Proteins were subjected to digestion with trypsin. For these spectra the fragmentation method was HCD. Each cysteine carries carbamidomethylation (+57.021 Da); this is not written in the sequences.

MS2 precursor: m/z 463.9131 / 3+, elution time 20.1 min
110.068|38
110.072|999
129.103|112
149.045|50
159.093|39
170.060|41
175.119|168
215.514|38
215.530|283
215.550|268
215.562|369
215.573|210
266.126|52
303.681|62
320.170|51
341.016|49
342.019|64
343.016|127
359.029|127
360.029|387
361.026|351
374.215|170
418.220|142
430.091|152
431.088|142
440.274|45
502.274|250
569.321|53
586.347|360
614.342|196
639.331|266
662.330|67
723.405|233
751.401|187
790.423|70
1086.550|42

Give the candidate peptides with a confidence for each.
- RFGGPVHHQAQR	secure, 99%

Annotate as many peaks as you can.
110.07: immonium H, 175.12: y1, 320.17: y5²⁺, 374.22: y3, 418.22: b4, 502.27: y4, 586.35: a6, 614.34: b6, 639.33: y5, 723.41: a7, 751.40: b7, 1086.55: y10

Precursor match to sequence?
The calculated value is m/z 463.9131, and the resulting error is +0.1 ppm.